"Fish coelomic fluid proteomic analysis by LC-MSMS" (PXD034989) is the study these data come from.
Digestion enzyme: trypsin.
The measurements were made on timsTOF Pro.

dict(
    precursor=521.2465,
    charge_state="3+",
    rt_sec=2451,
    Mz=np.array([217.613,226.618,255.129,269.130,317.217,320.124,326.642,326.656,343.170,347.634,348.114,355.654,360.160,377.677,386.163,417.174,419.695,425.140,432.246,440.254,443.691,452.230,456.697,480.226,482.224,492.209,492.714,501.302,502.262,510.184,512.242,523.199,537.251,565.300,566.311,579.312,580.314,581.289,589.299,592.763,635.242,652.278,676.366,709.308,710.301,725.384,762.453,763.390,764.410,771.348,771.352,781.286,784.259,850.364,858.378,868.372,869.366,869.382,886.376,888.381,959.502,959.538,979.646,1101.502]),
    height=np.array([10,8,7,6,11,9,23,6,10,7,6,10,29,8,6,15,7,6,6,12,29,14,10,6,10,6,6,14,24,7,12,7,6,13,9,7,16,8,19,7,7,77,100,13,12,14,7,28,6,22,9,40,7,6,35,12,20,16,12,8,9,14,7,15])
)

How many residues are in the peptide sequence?
Its length is 14 residues.

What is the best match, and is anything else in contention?
- ARDHGDFSPFDGLK, probability 99%

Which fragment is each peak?
y6 at 676.366; b6 at 652.278; a8 at 858.378; b8++ at 443.691; y7 at 763.390; b6++ at 326.642; internal-PFDG at 417.174; b8-H2O at 868.372; b8 at 886.376; y3 at 317.217; b3 at 343.170; internal-GDF at 320.124; y5 at 579.312; b6-NH3 at 635.242; y4 at 432.246; b4 at 480.226; b5 at 537.251; b5++ at 269.130; internal-DHGD at 425.140